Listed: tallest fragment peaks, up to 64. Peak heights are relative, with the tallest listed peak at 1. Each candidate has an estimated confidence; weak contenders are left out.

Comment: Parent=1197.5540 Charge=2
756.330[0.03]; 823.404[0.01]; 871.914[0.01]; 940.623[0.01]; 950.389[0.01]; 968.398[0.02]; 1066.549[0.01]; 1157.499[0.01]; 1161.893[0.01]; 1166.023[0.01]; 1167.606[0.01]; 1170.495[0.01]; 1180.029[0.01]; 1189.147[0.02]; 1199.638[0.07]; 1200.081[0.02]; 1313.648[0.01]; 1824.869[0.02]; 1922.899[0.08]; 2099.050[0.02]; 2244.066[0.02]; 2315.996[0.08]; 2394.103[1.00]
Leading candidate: GQNRPGVQTQGQATGSAWVSSYD [about even]
Annotation: y6+ = 756.33; b10+ = 1066.55; b18+ = 1824.87; b22-NH3+ = 2244.07; p+ = 2394.10

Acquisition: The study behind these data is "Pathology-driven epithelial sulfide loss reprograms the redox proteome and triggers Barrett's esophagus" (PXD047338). The sample originates from Homo sapiens. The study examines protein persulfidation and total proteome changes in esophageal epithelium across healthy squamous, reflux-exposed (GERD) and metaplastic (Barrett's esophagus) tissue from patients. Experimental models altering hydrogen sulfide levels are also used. Sample conditions: material: esophageal biopsy. Digestion enzyme: trypsin. MS used: timsTOF Pro 2.